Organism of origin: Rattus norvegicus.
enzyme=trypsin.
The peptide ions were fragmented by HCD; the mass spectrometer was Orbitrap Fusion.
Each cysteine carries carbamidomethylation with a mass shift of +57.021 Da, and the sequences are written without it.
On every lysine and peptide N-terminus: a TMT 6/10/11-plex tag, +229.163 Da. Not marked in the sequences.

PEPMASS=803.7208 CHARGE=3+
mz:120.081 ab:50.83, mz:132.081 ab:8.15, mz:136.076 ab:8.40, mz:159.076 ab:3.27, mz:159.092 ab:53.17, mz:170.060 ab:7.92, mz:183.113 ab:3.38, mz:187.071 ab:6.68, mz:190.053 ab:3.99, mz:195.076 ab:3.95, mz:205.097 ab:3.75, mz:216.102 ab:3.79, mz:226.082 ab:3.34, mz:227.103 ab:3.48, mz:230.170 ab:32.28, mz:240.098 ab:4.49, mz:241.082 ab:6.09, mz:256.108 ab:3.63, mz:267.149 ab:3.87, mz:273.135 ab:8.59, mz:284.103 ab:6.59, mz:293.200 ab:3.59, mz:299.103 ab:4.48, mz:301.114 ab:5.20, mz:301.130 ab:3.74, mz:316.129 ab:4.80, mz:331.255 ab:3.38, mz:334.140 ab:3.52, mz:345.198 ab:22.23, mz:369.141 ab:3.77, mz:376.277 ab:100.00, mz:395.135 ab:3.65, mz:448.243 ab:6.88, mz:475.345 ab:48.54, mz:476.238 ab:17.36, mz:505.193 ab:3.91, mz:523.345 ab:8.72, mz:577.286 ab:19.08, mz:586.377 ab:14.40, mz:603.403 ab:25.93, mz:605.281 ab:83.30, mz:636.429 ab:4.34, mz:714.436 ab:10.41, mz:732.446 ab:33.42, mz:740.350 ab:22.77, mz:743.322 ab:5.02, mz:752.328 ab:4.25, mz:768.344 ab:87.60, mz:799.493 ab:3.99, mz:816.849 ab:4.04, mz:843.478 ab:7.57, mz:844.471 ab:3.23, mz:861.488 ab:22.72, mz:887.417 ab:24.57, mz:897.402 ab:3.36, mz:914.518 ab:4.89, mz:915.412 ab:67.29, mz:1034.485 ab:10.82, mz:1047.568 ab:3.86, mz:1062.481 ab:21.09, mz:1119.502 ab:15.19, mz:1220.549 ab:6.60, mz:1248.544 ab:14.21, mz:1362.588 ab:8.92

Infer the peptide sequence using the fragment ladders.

Neutral mass 2408.141 Da (precursor m/z 803.7208, 3+).

y series | from C-terminus | start H2O + H+ (19.018):
y1 376.277: +357.259 = K(+229.16)
y2 475.345: +99.068 = V
y3 603.403: +128.058 = Q
y4 732.446: +129.043 = E
y5 861.488: +129.042 = E
y6 1047.568: +186.080 = W
Taking the last y ion from MH+ leaves 1361.58 = an unread stretch

b ladder, read from the N-terminal end, beginning with a proton (1.007):
b1 345.198: +344.191 = D with the terminal +229.16
b2 476.238: +131.040 = M
b3 605.281: +129.043 = E
b4 768.344: +163.063 = Y
b5 915.412: +147.068 = F
b6 1062.481: +147.069 = F
b7 1119.502: +57.021 = G
b8 1248.544: +129.042 = E
b9 1362.588: +114.044 = N

The matching peptide is DMEYFFGENWEEQVK; 2408.140 Da is its calculated mass.

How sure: confident
Annotated peaks: y1 376.277 | b4 768.344 | b3 605.281 | b5 915.412 | imm W 159.092 | imm F 120.081 | y2 475.345 | y4 732.446 | intact tag 230.170 | y3 603.403 | a5 887.417 | a4 740.350 | y5 861.488 | b1 345.198 | b6 1062.481 | a3 577.286 | b2 476.238 | b7 1119.502 | y3-NH3 586.377 | b8 1248.544 | a6 1034.485 | y4-H2O 714.436 | b9 1362.588 | internal NW-CO 273.135 | imm Y 136.076 | y5-H2O 843.478 | a2 448.243 | internal GE 187.071 | a8 1220.549 | internal GEN 301.114 | internal WE 316.129 | y6 1047.568 | internal FG 205.097 | internal NW 301.130 | internal FGE 334.140 | b5-H2O 897.402 | internal GE-CO 159.076